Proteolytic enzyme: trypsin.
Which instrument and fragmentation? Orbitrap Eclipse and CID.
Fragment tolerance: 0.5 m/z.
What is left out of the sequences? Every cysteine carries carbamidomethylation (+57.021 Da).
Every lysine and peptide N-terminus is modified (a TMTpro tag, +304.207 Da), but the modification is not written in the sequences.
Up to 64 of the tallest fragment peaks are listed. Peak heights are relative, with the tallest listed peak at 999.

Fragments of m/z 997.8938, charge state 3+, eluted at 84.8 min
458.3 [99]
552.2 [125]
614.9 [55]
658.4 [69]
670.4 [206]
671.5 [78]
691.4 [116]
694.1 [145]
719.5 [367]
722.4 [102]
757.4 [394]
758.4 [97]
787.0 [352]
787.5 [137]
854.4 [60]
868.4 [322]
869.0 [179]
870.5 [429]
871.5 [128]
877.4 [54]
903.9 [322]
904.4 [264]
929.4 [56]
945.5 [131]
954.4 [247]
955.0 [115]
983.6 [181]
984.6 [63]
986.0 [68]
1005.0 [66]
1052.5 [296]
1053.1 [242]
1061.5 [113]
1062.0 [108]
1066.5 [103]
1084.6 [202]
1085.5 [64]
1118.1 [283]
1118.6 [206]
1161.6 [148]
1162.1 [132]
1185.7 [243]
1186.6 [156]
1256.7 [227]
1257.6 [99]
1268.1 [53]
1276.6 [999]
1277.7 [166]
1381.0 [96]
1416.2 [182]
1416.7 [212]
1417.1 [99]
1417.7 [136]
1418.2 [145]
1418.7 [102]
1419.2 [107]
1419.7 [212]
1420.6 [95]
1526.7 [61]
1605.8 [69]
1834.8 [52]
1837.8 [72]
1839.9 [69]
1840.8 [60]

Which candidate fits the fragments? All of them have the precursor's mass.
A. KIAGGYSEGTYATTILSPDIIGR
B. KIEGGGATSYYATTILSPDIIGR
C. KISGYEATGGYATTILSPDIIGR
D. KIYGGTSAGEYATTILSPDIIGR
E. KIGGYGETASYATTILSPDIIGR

Answer: D
The number of matched b and y ions is 20 for A, 19 for B, 21 for C, 24 for D and 20 for E.

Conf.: very strong
What each peak is: 870.5 (y(8)); 757.4 (y(7)); 787.0 (b(10) 2+); 868.4 (b(11) 2+); 903.9 (b(12) 2+); 1118.1 (b(16) 2+); 954.4 (b(13) 2+); 1185.7 (y(11)); 1053.1 (b(15)-NH3 2+ or b(15)-H2O 2+); 1256.7 (y(12)); 1419.7 (y(13)); 670.4 (y(6)); 1084.6 (y(10)); 983.6 (y(9)); 1186.6 (y(11) 13C); 1161.6 (b(17) 2+); 694.1 (b(8) 2+); 945.5 (b(13)-H2O 2+); 871.5 (y(8) 13C); 1061.5 (b(15) 2+); 1066.5 (y(10)-H2O); 722.4 (b(9) 2+); 1257.6 (y(12) 13C); 458.3 (y(4)); 758.4 (y(7) 13C); 1381.0 (b(21) 2+); 1420.6 (y(13) 13C); 671.5 (y(6) 13C); 658.4 (b(7) 2+); 1605.8 (y(15)); 1005.0 (b(14) 2+); 1085.5 (y(10) 13C); 984.6 (y(9) 13C); 614.9 (b(6) 2+); 1268.1 (b(19) 2+)